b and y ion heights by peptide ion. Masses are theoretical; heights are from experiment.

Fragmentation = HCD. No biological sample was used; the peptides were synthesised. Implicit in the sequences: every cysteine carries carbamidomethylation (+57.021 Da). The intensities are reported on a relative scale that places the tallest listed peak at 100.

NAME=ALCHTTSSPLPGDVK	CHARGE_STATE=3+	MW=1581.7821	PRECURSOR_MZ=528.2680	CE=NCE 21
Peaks
(147.113; 6) <y_1>|(185.128; 7) <b_2>|(246.181; 11) <y_2>|(258.145; 20) <y_5++>|(342.660; 3) <b_6++>|(363.213; 48) <y_7++>|(386.176; 4) <b_7++>|(406.729; 12) <y_8++>|(429.692; 10) <b_8++>|(478.219; 28) <b_9++>
(515.282; 100) <y_5>|(534.761; 18) <b_10++>|(583.266; 2) <b_5>|(628.366; 10) <y_6>|(669.311; 2) <b_13++>|(684.313; 6) <b_6>|(699.838; 21) <y_13++>|(725.419; 40) <y_7>|(771.345; 7) <b_7>|(812.451; 6) <y_8>
(858.377; 22) <b_8>|(1068.514; 8) <b_10>

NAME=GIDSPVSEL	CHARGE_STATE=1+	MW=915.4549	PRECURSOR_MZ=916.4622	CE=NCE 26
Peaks
(171.113; 2) <b_2>|(286.140; 3) <b_3>|(348.177; 7) <y_3>|(373.172; 13) <b_4>|(470.225; 14) <b_5>|(544.298; 100) <y_5>|(569.293; 40) <b_6>|(631.330; 17) <y_6>|(656.325; 21) <b_7>|(746.357; 4) <y_7>
(785.368; 38) <b_8>

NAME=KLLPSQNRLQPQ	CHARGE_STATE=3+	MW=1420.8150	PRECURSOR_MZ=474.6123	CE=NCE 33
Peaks
(147.076; 71) <y_1>|(242.186; 6) <b_2>|(244.129; 100) <y_2>|(270.181; 1) <b_5++>|(355.270; 23) <b_3>|(372.188; 3) <y_3>|(391.232; 1) <b_7++>|(452.323; 2) <b_4>|(469.283; 11) <b_8++>|(525.825; 11) <b_9++>
(539.355; 2) <b_5>|(589.854; 39) <b_10++>|(638.380; 2) <b_11++>|(641.373; 1) <y_5>|(755.416; 3) <y_6>|(781.457; 1) <b_7>|(883.474; 1) <y_7>|(1050.642; 3) <b_9>

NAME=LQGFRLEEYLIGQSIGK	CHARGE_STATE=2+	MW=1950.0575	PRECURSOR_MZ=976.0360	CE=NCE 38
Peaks
(147.113; 30) <y_1>|(204.134; 100) <y_2>|(242.150; 13) <b_2>|(299.171; 12) <b_3>|(317.218; 24) <y_3>|(404.250; 23) <y_4>|(568.790; 12) <b_9++>|(589.330; 22) <y_6>|(602.341; 10) <b_5>|(702.414; 6) <y_7>
(844.468; 18) <b_7>|(973.510; 60) <b_8>|(1136.573; 55) <b_9>|(1249.658; 60) <b_10>|(1362.742; 19) <b_11>|(1419.763; 19) <b_12>

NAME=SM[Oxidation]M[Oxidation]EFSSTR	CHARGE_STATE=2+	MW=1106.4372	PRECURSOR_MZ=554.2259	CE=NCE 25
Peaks
(175.119; 5) <y_1>|(235.075; 52) <b_2>|(276.167; 6) <y_2>|(363.199; 15) <y_3>|(382.110; 13) <b_3>|(437.192; 17) <y_7++>|(450.231; 39) <y_4>|(510.710; 32) <y_8++>|(511.153; 14) <b_4>|(597.299; 42) <y_5>
(658.221; 8) <b_5>|(726.342; 39) <y_6>|(745.253; 3) <b_6>|(832.285; 1) <b_7>|(873.377; 100) <y_7>|(933.333; 1) <b_8>

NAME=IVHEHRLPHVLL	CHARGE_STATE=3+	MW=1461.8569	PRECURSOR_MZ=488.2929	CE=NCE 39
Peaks
(132.102; 100) <y_1>|(213.160; 35) <b_2>|(240.134; 21) <b_4++>|(245.186; 49) <y_2>|(346.229; 10) <y_6++>|(350.219; 50) <b_3>|(386.714; 52) <b_6++>|(443.256; 43) <b_7++>|(479.261; 14) <b_4>|(491.783; 29) <b_8++>
(560.312; 82) <b_9++>|(609.846; 11) <b_10++>|(772.421; 39) <b_6>|(885.505; 22) <b_7>|(984.610; 13) <y_8>|(1113.653; 16) <y_9>

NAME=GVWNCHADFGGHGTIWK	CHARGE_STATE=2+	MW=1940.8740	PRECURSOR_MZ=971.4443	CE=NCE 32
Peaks
(147.113; 14) <y_1>|(333.192; 100) <y_2>|(343.176; 18) <b_3>|(446.276; 19) <y_3>|(457.219; 14) <b_4>|(547.324; 12) <y_4>|(604.345; 36) <y_5>|(617.250; 14) <b_5>|(663.323; 27) <y_12++>|(669.775; 17) <b_12++>
(698.286; 41) <b_13++>|(741.404; 14) <y_6>|(743.338; 30) <y_13++>|(748.810; 68) <b_14++>|(754.309; 31) <b_6>|(798.426; 8) <y_7>|(800.360; 40) <y_14++>|(805.352; 34) <b_15++>|(825.346; 25) <b_7>|(855.447; 26) <y_8>
(893.399; 49) <y_15++>|(898.392; 15) <b_16++>|(940.373; 39) <b_8>|(1002.516; 53) <y_9>|(1087.441; 19) <b_9>|(1117.542; 43) <y_10>|(1144.463; 11) <b_10>|(1188.580; 66) <y_11>|(1201.484; 17) <b_11>|(1325.639; 52) <y_12>
(1338.543; 13) <b_12>|(1395.565; 5) <b_13>|(1485.669; 19) <y_13>|(1599.712; 15) <y_14>|(1609.696; 18) <b_15>

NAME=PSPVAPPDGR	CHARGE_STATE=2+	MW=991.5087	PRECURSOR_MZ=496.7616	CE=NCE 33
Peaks
(175.119; 2) <y_1>|(185.092; 25) <b_2>|(232.140; 35) <y_2>|(271.140; 18) <y_5++>|(282.145; 3) <b_3>|(306.659; 5) <y_6++>|(347.167; 8) <y_3>|(356.193; 2) <y_7++>|(381.213; 9) <b_4>|(404.719; 71) <y_8++>
(444.220; 11) <y_4>|(448.235; 5) <y_9++>|(452.250; 9) <b_5>|(541.273; 100) <y_5>|(549.303; 1) <b_6>|(612.310; 88) <y_6>|(711.378; 21) <y_7>|(761.383; 1) <b_8>|(808.431; 38) <y_8>|(895.463; 9) <y_9>

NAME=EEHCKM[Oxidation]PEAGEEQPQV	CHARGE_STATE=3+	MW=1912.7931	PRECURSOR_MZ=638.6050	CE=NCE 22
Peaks
(118.086; 2) <y_1>|(246.145; 2) <y_2>|(343.198; 29) <y_3>|(396.151; 1) <b_3>|(529.208; 1) <b_8++>|(564.726; 1) <b_9++>|(657.758; 3) <b_11++>|(722.279; 8) <b_12++>|(786.309; 100) <b_13++>|(831.312; 1) <b_6>
(834.835; 3) <b_14++>|(898.864; 9) <b_15++>

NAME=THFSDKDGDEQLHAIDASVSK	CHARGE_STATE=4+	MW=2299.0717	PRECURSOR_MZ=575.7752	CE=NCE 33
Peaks
(147.113; 47) <y_1>|(234.145; 48) <y_2>|(239.114; 100) <b_2>|(386.182; 71) <b_3>|(416.185; 19) <b_7++>|(420.245; 7) <y_4>|(464.248; 21) <y_9++>|(491.282; 19) <y_5>|(504.223; 16) <b_13+++>|(527.902; 14) <b_14+++>
(571.620; 7) <y_16+++>|(603.939; 13) <b_16+++>|(606.309; 30) <y_6>|(630.760; 10) <b_11++>|(638.973; 18) <y_18+++>|(649.341; 9) <y_12++>|(687.302; 12) <b_12++>|(687.996; 57) <y_19+++>|(706.854; 9) <y_13++>|(719.393; 24) <y_7>
(735.365; 26) <y_14++>|(790.430; 30) <y_8>|(792.879; 18) <y_15++>|(905.406; 8) <b_16++>|(927.489; 19) <y_9>|(984.440; 7) <b_18++>

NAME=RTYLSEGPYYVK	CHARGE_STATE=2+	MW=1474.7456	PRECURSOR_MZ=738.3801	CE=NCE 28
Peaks
(147.113; 41) <y_1>|(246.181; 38) <y_2>|(258.156; 2) <b_2>|(375.693; 1) <b_6++>|(404.203; 11) <b_7++>|(409.245; 21) <y_3>|(421.219; 3) <b_3>|(452.730; 18) <b_8++>|(534.261; 13) <b_9++>|(572.308; 2) <y_4>
(615.793; 13) <b_10++>|(621.336; 5) <b_5>|(665.327; 2) <b_11++>|(669.361; 5) <y_5>|(726.382; 17) <y_6>|(750.378; 31) <b_6>|(807.400; 48) <b_7>|(855.425; 2) <y_7>|(904.452; 2) <b_8>|(942.457; 5) <y_8>
(1055.541; 2) <y_9>|(1067.516; 100) <b_9>|(1218.604; 1) <y_10>|(1230.579; 74) <b_10>|(1319.652; 4) <y_11>|(1329.647; 38) <b_11>